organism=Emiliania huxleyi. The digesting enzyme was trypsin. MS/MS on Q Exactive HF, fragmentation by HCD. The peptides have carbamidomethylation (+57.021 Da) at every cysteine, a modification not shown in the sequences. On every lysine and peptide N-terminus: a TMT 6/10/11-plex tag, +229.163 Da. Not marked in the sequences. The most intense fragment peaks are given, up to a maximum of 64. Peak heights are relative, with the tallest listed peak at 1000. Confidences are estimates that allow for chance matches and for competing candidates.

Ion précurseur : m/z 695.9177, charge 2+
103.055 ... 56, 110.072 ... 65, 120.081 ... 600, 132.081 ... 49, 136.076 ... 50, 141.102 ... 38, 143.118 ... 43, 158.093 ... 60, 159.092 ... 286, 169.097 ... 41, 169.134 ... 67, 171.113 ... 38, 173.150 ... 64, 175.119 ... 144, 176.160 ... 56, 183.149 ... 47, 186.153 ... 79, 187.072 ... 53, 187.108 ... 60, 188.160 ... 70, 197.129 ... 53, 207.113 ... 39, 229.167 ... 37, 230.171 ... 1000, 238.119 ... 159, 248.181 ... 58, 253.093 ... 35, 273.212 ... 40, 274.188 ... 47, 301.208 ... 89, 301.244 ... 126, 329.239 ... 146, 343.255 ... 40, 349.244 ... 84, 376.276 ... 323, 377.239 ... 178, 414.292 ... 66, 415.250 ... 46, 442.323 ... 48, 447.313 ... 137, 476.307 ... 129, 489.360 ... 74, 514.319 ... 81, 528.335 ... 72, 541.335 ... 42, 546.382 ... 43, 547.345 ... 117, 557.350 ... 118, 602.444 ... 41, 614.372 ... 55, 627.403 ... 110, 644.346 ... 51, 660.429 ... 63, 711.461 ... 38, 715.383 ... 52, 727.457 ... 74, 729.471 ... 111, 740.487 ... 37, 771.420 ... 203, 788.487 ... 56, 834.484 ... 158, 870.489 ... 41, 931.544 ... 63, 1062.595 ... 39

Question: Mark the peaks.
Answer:
y1: 175.119
y8: 834.484
y10: 1062.595
b1: 329.239
b2: 442.323
b3: 557.350
b4: 614.372
b5: 727.457
b7: 931.544
y1-NH3: 158.093
a1: 301.244
immonium F: 120.081
cleaved tag: 230.171

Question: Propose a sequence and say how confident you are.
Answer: VLDGLFGVVSR
Confidence: firm
Likely co-fragmented peptide: ANVLISGLNGLGAEVAK, charge 3, m/z 695.42; its peaks: y1 376.276, b2 415.250, y2 447.313, b3 514.319, y3 546.382, b4 627.403, b5 740.487